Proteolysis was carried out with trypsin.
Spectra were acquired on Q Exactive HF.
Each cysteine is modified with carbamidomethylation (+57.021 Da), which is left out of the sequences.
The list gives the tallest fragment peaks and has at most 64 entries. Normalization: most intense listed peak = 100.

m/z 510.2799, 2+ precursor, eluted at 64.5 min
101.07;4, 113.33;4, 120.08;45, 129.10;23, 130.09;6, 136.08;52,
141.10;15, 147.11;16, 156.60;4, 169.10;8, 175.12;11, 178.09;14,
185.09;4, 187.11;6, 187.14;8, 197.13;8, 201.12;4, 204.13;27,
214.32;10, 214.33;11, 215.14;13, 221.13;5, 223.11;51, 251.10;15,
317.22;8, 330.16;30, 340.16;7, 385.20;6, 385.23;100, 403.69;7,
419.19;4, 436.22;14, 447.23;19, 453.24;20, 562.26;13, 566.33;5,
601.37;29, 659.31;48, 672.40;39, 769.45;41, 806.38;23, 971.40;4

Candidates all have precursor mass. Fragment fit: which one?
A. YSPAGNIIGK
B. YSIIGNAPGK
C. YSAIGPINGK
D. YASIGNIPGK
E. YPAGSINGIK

The answer is A, YSPAGNIIGK. Compare the matched b and y ions: 9 for A, 5 for B, 5 for C, 2 for D and 2 for E.

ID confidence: very high, 99%
What each peak is:
y1-H2O	129.10
y1-NH3	130.09
immonium Y	136.08
internal-PA-CO	141.10
y1	147.11
internal-PA	169.10
internal-SP	185.09
y2-NH3	187.11
y2	204.13
a2	223.11
b2	251.10
y3	317.22
internal-PAGN	340.16
y8²⁺	385.23
b4	419.19
internal-PAGNI	453.24
internal-PAGNII	566.33
y6	601.37
y7	672.40
y8	769.45